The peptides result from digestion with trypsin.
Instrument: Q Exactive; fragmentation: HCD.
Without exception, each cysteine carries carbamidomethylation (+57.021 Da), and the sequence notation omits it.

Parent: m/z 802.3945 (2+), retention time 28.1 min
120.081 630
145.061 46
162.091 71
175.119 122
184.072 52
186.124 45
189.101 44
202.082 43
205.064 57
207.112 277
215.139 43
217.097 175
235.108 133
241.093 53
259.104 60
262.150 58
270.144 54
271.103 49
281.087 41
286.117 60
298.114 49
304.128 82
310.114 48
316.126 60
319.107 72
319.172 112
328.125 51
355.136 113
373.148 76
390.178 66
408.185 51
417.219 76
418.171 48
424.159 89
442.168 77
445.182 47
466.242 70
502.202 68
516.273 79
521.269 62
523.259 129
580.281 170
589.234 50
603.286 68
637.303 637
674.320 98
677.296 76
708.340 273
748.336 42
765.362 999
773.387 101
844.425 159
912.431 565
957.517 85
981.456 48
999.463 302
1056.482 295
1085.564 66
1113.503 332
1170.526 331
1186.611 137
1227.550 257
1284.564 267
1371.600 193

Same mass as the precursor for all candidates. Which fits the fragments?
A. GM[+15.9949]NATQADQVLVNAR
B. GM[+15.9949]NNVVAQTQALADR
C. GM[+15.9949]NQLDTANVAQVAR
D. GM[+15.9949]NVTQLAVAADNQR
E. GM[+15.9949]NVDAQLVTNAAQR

Answer: D

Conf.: almost certain
Ion assignments: 175.119 y1 +R | 417.219 y3 +NQ | 603.286 y5 +AD | 674.320 y6 +A | 773.387 y7 +V | 844.425 y8 +A | 957.517 y9 +L | 1085.564 y10 +Q | 1186.611 y11 +T | 205.064 b2 +GM[+15.9949] | 319.107 b3 +N | 418.171 b4 +V | 765.362 y14-NH3++ | 502.202 b5-NH3 | 1170.526 b12-NH3 | 390.178 a4